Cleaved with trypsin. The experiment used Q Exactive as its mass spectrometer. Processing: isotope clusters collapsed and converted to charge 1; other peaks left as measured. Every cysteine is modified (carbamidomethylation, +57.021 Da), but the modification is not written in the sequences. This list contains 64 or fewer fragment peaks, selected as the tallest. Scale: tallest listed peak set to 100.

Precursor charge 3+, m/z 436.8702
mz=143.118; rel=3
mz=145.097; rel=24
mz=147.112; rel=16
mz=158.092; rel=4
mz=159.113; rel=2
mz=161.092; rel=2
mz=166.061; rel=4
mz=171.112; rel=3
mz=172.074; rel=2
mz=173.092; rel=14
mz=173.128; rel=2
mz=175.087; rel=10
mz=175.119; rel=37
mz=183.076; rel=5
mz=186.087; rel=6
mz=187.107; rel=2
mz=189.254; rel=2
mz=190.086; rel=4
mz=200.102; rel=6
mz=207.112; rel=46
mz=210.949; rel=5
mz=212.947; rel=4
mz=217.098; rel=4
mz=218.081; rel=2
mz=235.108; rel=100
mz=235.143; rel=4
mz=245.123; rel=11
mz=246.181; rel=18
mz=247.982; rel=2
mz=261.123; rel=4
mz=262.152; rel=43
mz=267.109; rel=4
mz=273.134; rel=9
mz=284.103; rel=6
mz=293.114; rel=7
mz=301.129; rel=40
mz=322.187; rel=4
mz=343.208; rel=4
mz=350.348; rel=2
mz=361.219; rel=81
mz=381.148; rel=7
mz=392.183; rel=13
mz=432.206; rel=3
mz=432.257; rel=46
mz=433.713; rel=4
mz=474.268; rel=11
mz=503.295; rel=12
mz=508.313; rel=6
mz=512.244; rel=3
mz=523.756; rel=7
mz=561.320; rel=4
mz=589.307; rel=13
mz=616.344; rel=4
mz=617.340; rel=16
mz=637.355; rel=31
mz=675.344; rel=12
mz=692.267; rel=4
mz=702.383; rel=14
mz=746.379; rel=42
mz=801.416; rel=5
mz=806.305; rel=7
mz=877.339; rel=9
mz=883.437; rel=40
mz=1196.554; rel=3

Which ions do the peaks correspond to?
143.118 int. AV-CO, 158.092 y1-NH3, 159.113 int. VS-CO, 171.112 int. AV, 175.119 y1, 186.087 int. NA, 187.107 int. VS, 235.108 a2, 245.123 y2-NH3, 262.152 y2, 267.109 int. HE, 273.134 int. YH-CO, 301.129 int. YH, 343.208 y3-H2O, 361.219 y3, 381.148 int. HEN, 432.257 y4, 433.713 y8-NH3++, 503.295 y5, 523.756 y9++, 617.340 y6, 692.267 b5, 746.379 y7, 806.305 b6, 877.339 b7, 883.437 y8

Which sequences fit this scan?
1) DFYHENAAVSR [99%]

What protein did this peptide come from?
RNA helicase (ddx-17, Q9XUW5), residues 93 to 103.

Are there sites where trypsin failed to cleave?
Count: 0.

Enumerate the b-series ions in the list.
b5, b6 and b7.

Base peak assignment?
At m/z 235.108 the ion is a2, which denotes the first 2 residues (DF), charge 1+, minus CO.